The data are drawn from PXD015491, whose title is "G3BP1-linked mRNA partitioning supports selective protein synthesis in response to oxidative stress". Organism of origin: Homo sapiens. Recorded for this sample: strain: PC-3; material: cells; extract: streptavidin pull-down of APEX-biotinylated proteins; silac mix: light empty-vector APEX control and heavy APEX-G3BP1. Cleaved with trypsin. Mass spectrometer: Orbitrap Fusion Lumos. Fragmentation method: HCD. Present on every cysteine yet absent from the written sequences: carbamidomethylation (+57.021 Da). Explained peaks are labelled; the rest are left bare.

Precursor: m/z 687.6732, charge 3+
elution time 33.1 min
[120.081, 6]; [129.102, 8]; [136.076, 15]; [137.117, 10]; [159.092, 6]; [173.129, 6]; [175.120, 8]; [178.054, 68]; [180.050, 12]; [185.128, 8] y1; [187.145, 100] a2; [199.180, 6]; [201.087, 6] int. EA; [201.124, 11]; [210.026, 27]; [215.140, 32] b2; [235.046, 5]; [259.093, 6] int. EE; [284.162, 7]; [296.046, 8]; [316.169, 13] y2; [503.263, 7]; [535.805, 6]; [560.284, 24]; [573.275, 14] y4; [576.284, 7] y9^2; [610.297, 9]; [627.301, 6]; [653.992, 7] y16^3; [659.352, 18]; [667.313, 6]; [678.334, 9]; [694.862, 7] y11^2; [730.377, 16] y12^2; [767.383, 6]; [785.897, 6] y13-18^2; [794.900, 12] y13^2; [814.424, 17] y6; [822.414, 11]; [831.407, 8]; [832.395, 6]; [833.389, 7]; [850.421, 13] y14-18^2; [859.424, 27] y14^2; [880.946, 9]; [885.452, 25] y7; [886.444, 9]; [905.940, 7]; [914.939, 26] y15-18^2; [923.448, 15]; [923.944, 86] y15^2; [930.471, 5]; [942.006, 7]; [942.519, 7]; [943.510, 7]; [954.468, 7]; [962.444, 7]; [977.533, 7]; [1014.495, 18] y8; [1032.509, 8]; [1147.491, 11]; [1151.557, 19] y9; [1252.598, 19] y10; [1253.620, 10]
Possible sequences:
1. TLEEEAK(+8)THEAQIQEMR(+10) [very strong, 99%]
Chemical formula: C72[13C]12H139N19[15N]6O32S
Theoretical neutral mass: 2059.9963 Da
Error: +0.7 ppm
Matched intensity: 52%
Backbone bonds with an ion: 14 of 16
Taxon: Homo sapiens